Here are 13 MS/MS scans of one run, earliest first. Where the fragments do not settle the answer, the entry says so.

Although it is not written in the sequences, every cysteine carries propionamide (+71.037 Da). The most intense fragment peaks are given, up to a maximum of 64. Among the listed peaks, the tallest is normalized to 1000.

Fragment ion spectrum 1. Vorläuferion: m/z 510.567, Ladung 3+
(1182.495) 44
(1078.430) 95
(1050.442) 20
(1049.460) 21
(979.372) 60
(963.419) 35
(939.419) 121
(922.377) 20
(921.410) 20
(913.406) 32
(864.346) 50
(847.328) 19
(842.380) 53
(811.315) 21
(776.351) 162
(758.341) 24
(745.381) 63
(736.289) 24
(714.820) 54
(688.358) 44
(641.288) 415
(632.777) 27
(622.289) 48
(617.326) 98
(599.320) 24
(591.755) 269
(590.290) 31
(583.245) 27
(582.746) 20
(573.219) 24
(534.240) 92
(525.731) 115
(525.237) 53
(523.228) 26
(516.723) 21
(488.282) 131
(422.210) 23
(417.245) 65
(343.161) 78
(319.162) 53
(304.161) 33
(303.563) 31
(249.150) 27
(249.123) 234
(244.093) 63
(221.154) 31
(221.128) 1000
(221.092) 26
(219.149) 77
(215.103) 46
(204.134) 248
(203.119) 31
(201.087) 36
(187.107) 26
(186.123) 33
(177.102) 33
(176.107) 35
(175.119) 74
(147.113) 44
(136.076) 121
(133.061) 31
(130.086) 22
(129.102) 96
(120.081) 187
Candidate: TFVDQYGQ[Deamidated]RDDGK
Confidence in the match: 98%
Close rivals: none
Theoretical neutral mass: 1528.6794 Da
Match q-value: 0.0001
Fragment ions: 120.081: Imm-F, 129.102: y(1)-H2O, 130.086: y(1)-NH3, 136.076: Imm-Y, 147.113: y(1), 186.123: y(2)-H2O, 187.107: y(2)-NH3, 204.134: y(2), 215.103: int. VD, 221.092: int. YG, 221.128: a(2), 244.093: int. DQ, 249.123: b(2), 319.162: y(3), 343.161: int. VDQ, 525.237: y(9)-H2O^2, 525.731: y(9)-NH3^2, 534.240: y(9)^2, 582.746: y(10)-H2O^2, 583.245: y(10)-NH3^2, 590.290: y(5), 591.755: y(10)^2, 632.777: y(11)-NH3^2, 641.288: y(11)^2, 714.820: y(12)^2, 758.341: y(7)-H2O, 776.351: y(7), 921.410: y(8)-H2O, 939.419: y(8), 1049.460: y(9)-H2O, 1050.442: y(9)-NH3, 1182.495: y(10)

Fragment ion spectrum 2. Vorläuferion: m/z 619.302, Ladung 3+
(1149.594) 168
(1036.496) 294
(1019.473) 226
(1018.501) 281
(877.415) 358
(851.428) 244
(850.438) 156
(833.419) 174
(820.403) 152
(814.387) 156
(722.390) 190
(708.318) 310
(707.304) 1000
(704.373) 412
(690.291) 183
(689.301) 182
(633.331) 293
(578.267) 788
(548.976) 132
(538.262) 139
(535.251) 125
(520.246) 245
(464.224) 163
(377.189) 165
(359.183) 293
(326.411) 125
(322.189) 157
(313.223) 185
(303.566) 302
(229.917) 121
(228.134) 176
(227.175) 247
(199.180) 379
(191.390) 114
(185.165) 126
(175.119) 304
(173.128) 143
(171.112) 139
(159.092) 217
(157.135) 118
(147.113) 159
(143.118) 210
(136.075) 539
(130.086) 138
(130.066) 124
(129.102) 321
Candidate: ESLAHLAEQGLENSW[Oxidation]R
Confidence in the match: 90%
Close rivals: none
Theoretical neutral mass: 1854.8860 Da
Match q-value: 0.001
Fragment ions: 143.118: int. GL-CO, 159.092: Imm-W, 171.112: int. GL, 175.119: y(1), 322.189: int. LAH, 359.183: y(2)-H2O, 377.189: y(2), 464.224: y(3), 520.246: b(5)-H2O, 538.262: b(5), 578.267: y(4), 633.331: b(6)-H2O, 689.301: y(5)-H2O, 690.291: y(5)-NH3, 704.373: b(7)-H2O, 707.304: y(5), 722.390: b(7), 820.403: y(6), 833.419: b(8)-H2O, 851.428: b(8), 877.415: y(7), 1018.501: b(10)-H2O, 1019.473: b(10)-NH3, 1036.496: b(10), 1149.594: b(11)

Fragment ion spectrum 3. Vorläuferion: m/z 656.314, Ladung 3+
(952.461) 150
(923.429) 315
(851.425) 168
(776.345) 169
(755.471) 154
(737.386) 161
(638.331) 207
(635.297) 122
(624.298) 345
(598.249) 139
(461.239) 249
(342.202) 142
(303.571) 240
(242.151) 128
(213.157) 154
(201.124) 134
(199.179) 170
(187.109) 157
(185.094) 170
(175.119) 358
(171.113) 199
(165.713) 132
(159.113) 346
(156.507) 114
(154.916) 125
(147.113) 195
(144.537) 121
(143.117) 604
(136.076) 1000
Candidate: GIYSFGLM[Oxidation]ETNLYDQAK isolated at M+1
Confidence in the match: 90%
Close rivals: none
Theoretical neutral mass: 1964.9190 Da
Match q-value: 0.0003
Fragment ions: 136.076: Imm-Y, 143.117: a(2), 147.113: y(1), 171.113: b(2), 201.124: y(2)-NH3, 461.239: y(4), 624.298: y(5), 737.386: y(6), 851.425: y(7), 952.461: y(8)

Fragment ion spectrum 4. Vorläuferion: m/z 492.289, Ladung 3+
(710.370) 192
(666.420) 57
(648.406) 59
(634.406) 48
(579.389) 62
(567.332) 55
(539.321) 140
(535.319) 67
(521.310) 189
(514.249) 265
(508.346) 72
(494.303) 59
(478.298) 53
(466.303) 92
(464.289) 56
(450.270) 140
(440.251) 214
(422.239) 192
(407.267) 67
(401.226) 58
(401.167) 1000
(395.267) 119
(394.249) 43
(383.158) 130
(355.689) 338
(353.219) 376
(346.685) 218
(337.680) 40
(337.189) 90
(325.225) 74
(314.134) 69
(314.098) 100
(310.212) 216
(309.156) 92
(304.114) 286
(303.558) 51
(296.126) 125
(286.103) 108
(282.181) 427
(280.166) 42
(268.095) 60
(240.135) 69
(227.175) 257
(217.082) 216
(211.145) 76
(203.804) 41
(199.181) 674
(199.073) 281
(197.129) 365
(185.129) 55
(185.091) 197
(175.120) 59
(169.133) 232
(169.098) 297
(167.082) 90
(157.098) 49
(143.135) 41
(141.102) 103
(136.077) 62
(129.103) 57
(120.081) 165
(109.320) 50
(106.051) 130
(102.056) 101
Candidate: LLPALASVPVLPSE[Dehydrated]S
Confidence in the match: 65%
Close rivals: LLPALASVPVLPS[Dehydrated]ES [15%]; LLPALASVPVLPSES[Dehydrated] [10%]
Same sequence; the site is what is uncertain.
Fragment ions, assuming the first: 106.051: y(1), 199.073: y(2)-H2O, 199.181: a(2), 217.082: y(2), 227.175: b(2), 282.181: int. LPA, 286.103: y(3)-H2O, 296.126: int. PSE[Dehydrated], 304.114: y(3), 310.212: int. PVL, 353.219: int. PALA, 383.158: y(4)-H2O, 395.267: b(4), 401.167: y(4), 407.267: int. PVLP, 440.251: int. PALAS, 508.346: b(5), 514.249: y(5), 539.321: int. PALASV, 579.389: b(6), 648.406: b(7)-H2O, 666.420: b(7), 710.370: y(7)

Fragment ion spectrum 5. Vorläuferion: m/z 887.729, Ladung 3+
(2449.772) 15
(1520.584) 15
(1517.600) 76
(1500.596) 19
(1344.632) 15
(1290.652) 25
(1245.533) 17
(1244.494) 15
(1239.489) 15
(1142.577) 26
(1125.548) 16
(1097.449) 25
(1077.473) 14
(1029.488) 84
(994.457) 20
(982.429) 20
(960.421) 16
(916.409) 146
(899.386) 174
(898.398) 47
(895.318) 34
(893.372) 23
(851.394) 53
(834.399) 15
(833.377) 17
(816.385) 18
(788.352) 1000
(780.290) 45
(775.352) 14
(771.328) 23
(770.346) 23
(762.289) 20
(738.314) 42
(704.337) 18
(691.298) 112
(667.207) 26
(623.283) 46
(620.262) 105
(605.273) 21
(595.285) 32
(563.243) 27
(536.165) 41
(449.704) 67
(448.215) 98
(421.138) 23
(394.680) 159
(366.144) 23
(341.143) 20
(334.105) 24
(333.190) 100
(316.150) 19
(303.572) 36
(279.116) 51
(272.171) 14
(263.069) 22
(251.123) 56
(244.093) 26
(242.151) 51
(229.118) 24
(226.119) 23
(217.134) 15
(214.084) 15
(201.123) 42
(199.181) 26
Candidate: MFSSGIDLMDM[Oxidation]ASDLLQPAGDDSAR isolated at M+2
Confidence in the match: 98%
Close rivals: none
Theoretical neutral mass: 2658.1612 Da
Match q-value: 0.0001
Fragment ions: 201.123: int. ID-CO, 226.119: int. QP, 229.118: int. ID, 242.151: int. LQ, 244.093: int. AGD, 251.123: a(2), 263.069: int. DM[Oxidation], 279.116: b(2), 316.150: int. SDL, 333.190: y(3), 334.105: int. DM[Oxidation]A, 341.143: int. PAGD, 366.144: b(3), 394.680: y(8)^2, 421.138: int. DM[Oxidation]AS, 448.215: y(4), 449.704: y(9)-H2O^2, 563.243: y(5), 595.285: a(6), 605.273: b(6)-H2O, 620.262: y(6), 623.283: b(6), 691.298: y(7), 738.314: b(7), 770.346: y(8)-H2O, 771.328: y(8)-NH3, 788.352: y(8), 833.377: b(8)-H2O, 851.394: b(8), 898.398: y(9)-H2O, 899.386: y(9)-NH3, 916.409: y(9), 982.429: b(9), 1029.488: y(10), 1097.449: b(10), 1125.548: y(11)-NH3, 1142.577: y(11), 1244.494: b(11), 1344.632: y(13), 1517.600: b(14)

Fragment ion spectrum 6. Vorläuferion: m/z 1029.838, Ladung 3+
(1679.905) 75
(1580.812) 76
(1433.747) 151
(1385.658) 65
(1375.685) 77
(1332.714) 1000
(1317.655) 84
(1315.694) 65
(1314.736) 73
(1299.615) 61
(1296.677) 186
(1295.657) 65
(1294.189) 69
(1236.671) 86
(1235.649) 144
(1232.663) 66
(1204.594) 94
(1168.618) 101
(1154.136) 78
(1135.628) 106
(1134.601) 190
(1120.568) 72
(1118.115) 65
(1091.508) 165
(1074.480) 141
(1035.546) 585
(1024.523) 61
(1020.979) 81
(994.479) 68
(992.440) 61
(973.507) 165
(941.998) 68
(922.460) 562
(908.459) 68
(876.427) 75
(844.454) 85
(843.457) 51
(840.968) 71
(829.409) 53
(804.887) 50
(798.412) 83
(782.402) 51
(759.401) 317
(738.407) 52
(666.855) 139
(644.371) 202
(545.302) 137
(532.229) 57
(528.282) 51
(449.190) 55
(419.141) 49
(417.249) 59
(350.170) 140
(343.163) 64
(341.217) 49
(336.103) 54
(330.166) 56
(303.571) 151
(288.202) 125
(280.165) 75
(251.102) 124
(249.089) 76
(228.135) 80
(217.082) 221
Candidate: SELSGNFEQVILGMM[Oxidation]TPTVLYDVQELR isolated at M+2
Confidence in the match: 50%
Close rivals: SELSGNFEQVILGM[Oxidation]MTPTVLYDVQELR isolated at M+2 [40%]
Same sequence; the site is what is uncertain.
Fragment ions, assuming the first: 217.082: b(2), 228.135: int. QV, 249.089: int. M[Oxidation]T, 288.202: y(2), 330.166: b(3), 336.103: int. GMM[Oxidation], 341.217: int. QVI, 343.163: int. DVQ, 417.249: y(3), 449.190: int. LGMM[Oxidation], 528.282: y(4)-NH3, 545.302: y(4), 644.371: y(5), 666.855: y(11)^2, 759.401: y(6), 782.402: y(13)-NH3^2, 876.427: y(15)-NH3^2, 922.460: y(7), 992.440: b(9), 1035.546: y(8), 1074.480: b(10)-NH3, 1091.508: b(10), 1134.601: y(9), 1204.594: b(11), 1235.649: y(10), 1315.694: y(11)-NH3, 1317.655: b(12), 1332.714: y(11), 1433.747: y(12), 1580.812: y(13)

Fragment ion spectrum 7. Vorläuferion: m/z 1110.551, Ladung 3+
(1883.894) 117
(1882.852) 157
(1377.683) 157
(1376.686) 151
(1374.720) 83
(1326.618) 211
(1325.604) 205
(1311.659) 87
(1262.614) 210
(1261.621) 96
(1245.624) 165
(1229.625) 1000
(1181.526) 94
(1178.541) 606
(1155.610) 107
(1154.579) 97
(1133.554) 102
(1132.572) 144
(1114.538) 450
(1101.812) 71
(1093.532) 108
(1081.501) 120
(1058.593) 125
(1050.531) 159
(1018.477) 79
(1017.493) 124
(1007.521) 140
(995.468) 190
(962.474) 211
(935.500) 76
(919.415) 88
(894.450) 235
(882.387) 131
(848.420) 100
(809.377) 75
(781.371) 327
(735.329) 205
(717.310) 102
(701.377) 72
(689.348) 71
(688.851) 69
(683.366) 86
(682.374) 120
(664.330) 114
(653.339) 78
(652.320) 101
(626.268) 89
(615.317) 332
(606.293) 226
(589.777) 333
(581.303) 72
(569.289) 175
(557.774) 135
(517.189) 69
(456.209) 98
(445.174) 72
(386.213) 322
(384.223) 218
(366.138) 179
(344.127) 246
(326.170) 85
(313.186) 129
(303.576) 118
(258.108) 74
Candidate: VVNAVGGVSFLDSVTPMDYFPGLNLEGYPNR isolated at M+2
Confidence in the match: 90%
Close rivals: none
Theoretical neutral mass: 3326.6282 Da
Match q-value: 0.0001
Fragment ions: 313.186: b(3), 344.127: int. PMD, 384.223: b(4), 386.213: y(3), 445.174: int. TPMD, 606.293: y(5), 615.317: y(11)^2, 688.851: y(12)^2, 689.348: y(12)^2 13C, 735.329: y(6), 848.420: y(7), 962.474: y(8), 1132.572: y(10), 1229.625: y(11), 1245.624: b(13), 1376.686: y(12), 1377.683: y(12) 13C, 1882.852: y(16)

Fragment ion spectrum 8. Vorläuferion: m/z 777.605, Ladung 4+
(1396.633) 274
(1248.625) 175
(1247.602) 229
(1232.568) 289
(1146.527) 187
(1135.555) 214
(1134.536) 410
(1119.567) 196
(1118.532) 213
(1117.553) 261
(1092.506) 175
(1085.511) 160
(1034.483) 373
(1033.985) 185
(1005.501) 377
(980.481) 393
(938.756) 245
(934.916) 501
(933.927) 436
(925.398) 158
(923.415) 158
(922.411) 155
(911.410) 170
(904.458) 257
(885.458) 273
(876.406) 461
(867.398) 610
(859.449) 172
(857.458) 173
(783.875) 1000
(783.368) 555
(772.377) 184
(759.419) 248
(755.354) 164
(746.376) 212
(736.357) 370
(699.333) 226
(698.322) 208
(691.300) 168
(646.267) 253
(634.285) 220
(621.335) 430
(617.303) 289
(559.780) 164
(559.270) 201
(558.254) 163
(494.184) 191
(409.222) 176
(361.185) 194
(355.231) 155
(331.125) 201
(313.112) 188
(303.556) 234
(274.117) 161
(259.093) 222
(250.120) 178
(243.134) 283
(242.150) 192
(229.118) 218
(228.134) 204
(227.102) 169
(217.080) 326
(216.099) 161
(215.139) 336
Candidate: DTNYTLNTDSLDWGLYDHLMDFLADR isolated at M+3
Confidence in the match: 95%
Close rivals: none
Theoretical neutral mass: 3103.3869 Da
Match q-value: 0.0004
Fragment ions: 217.080: b(2), 313.112: b(3)-H2O, 331.125: b(3), 361.185: y(3), 494.184: b(4), 559.270: y(9)^2, 621.335: y(5), 691.300: b(6)-NH3, 698.322: y(11)^2, 736.357: y(6), 783.368: y(13)^2, 783.875: y(13)^2 13C, 867.398: y(7), 876.406: y(14)^2, 923.415: b(8), 925.398: y(15)-NH3^2, 933.927: y(15)^2, 980.481: y(8), 1033.985: y(17)^2, 1034.483: y(17)^2 13C, 1117.553: y(9), 1232.568: y(10)

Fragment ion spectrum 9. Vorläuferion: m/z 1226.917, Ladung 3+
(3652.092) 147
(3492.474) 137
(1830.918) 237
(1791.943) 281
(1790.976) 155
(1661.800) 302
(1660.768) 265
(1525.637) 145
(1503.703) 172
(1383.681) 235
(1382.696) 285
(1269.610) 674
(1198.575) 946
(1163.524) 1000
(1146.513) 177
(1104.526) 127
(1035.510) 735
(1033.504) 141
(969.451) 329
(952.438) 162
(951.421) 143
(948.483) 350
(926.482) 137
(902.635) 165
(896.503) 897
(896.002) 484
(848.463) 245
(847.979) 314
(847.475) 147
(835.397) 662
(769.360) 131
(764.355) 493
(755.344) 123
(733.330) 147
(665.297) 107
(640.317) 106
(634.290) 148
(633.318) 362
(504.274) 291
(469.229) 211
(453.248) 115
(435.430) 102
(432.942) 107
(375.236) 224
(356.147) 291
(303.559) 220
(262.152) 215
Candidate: MGELGLM[Oxidation]AMNVPEELSGAGLDYLAYSIAMEEISR isolated at M+2
Confidence in the match: 45%
Close rivals: MGELGLMAM[Oxidation]NVPEELSGAGLDYLAYSIAMEEISR isolated at M+2 [35%]; M[Oxidation]GELGLMAMNVPEELSGAGLDYLAYSIAMEEISR isolated at M+2 [10%]
Same sequence; the site is what is uncertain.
Fragment ions, assuming the first: 262.152: y(2), 356.147: int. PEE, 375.236: y(3), 469.229: int. PEEL, 504.274: y(4), 633.318: y(5), 764.355: y(6), 835.397: y(7), 948.483: y(8), 1035.510: y(9), 1146.513: b(11)-NH3, 1163.524: b(11), 1198.575: y(10), 1269.610: y(11), 1382.696: y(12), 1660.768: y(14), 1830.918: y(16)

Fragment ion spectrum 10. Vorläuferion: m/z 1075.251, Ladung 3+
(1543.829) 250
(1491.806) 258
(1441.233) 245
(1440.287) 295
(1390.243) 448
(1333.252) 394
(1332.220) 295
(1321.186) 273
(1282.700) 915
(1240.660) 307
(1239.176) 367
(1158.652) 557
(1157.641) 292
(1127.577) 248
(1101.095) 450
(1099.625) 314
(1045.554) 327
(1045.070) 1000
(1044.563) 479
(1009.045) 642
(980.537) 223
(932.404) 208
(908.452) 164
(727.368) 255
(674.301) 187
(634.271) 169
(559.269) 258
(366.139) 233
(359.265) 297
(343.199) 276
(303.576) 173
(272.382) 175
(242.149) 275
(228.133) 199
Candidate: AGITTDVSYLLAGFGIVLSEDRQEVVELVK isolated at M+2
Confidence in the match: 90%
Close rivals: none
Theoretical neutral mass: 3220.7231 Da
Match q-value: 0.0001
Fragment ions: 242.149: b(3), 343.199: b(4), 359.265: y(3), 559.269: b(6), 727.368: b(8)-H2O, 908.452: b(9), 980.537: y(17)^2, 1009.045: y(18)^2, 1044.563: y(19)^2, 1045.070: y(19)^2 13C, 1099.625: y(9), 1101.095: y(20)^2, 1157.641: y(21)^2, 1239.176: y(22)^2, 1282.700: y(23)^2, 1332.220: y(24)^2, 1440.287: y(26)^2, 1543.829: y(13)

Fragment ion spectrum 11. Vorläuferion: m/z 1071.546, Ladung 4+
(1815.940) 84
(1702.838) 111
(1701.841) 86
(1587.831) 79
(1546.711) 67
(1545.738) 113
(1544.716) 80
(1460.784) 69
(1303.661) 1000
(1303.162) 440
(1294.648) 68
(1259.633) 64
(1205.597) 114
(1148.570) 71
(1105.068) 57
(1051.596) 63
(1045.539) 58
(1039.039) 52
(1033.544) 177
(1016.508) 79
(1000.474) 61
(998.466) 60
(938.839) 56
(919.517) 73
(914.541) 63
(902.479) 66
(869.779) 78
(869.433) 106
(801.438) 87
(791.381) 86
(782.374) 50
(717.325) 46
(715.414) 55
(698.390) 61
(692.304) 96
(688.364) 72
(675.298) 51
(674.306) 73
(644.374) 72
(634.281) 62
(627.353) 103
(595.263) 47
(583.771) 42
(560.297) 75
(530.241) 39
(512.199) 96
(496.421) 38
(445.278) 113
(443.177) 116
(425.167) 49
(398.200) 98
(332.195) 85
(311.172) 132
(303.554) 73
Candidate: FLLGNVAGFNPETDSIPVNSMYVIDQ[Deamidated]YMLHLLQDLANK isolated at M+2
Confidence in the match: 60%
Close rivals: FLLGNVAGFNPETDSIPVNSMYVIDQYMLHLLQDLANK isolated at M+3 [25%]
Deamidation and a 13C precursor both add about 1 Da.
Fragment ions, assuming the first: 311.172: int. PVN, 332.195: y(3), 443.177: int. PETD, 445.278: y(4), 560.297: y(5), 627.353: b(6)-NH3, 644.374: b(6), 688.364: y(6), 698.390: b(7)-NH3, 715.414: b(7), 801.438: y(7), 869.433: y(22)^3, 902.479: b(9)-NH3, 914.541: y(8), 919.517: b(9), 1016.508: b(10)-NH3, 1033.544: b(10), 1051.596: y(9), 1105.068: y(18)^2, 1148.570: y(19)^2, 1205.597: y(20)^2, 1259.633: b(12), 1294.648: y(22)-H2O^2, 1303.661: y(22)^2, 1544.716: b(15)-H2O, 1545.738: b(15)-NH3, 1587.831: y(13), 1702.838: y(14), 1815.940: y(15)

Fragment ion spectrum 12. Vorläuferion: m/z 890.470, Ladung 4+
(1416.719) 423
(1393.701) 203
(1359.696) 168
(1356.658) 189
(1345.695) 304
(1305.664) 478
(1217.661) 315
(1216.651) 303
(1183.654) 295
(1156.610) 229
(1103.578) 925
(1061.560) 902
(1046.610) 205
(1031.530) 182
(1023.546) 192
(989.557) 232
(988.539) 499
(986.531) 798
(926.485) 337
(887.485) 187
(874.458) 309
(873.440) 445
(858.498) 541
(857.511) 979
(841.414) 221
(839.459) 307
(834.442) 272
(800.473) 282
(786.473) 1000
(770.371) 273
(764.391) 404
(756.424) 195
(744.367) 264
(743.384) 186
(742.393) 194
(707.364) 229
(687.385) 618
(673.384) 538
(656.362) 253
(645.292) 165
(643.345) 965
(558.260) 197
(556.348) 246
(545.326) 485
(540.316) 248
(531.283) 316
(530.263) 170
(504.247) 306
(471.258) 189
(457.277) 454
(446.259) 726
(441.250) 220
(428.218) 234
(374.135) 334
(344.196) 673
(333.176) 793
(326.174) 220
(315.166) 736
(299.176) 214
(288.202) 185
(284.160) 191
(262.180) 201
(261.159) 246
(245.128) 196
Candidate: VMLPVFLGEPVSPEM[Oxidation]LATTLAELDMALQVLEGK isolated at M+1
Confidence in the match: 90%
Close rivals: VMLPVFLGEP[Oxidation]VSPEMLATTLAELDMALQVLEGK isolated at M+1 [5%]
Same sequence; the site is what is uncertain.
Theoretical neutral mass: 3556.8483 Da
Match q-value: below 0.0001
Fragment ions, assuming the first: 245.128: int. ML, 261.159: int. FL, 284.160: int. PVS, 315.166: y(3)-H2O, 333.176: y(3), 344.196: b(3), 374.135: int. PEM[Oxidation], 441.250: b(4), 446.259: y(4), 457.277: int. LPVF, 540.316: b(5), 545.326: y(5), 643.345: int. PVFLGE, 656.362: y(6)-NH3, 673.384: y(6), 687.385: b(6), 786.473: y(7), 800.473: b(7), 857.511: y(8), 986.531: b(9), 988.539: y(9), 1103.578: y(10), 1216.651: y(11), 1217.661: y(11) 13C, 1345.695: y(12), 1416.719: y(13)

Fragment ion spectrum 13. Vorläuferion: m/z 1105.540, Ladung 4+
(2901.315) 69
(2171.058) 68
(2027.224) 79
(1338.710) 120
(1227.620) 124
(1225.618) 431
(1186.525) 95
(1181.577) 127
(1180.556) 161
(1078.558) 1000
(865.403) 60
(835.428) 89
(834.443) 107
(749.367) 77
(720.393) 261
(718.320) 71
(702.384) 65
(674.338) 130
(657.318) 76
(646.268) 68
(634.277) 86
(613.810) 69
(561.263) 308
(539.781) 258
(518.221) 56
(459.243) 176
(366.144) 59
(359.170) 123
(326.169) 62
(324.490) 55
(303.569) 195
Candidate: DLFNAIATGNYPSWTLYIQVM[Oxidation]TFSEAEIFPFNPFDLTK isolated at M+2
Confidence in the match: 45%
Close rivals: DLFNAIATGNYPSW[Oxidation]TLYIQVMTFSEAEIFPFNPFDLTK isolated at M+2 [5%]
Same sequence; the site is what is uncertain.
Fragment ions, assuming the first: 359.170: int. PFN, 459.243: y(4)-NH3, 539.781: y(9)^2, 561.263: b(5), 657.318: b(6)-NH3, 674.338: b(6), 702.384: y(6)-H2O, 718.320: int. PFNPFD, 720.393: y(6), 834.443: y(7), 1078.558: y(9), 1180.556: b(11), 1225.618: y(10), 1338.710: y(11)

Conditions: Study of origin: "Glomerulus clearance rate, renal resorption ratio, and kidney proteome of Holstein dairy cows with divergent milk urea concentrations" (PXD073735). This sample is of Bos taurus origin. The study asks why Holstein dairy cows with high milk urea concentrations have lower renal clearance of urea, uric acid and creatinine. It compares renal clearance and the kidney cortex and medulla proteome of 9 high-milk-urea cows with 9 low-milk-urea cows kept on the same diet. Sample conditions: strain: German Holstein; material: kidney cortex and medulla; medium: total mixed ration, 15% crude protein. Proteins were proteolysed with trypsin. Run on Q Exactive HF.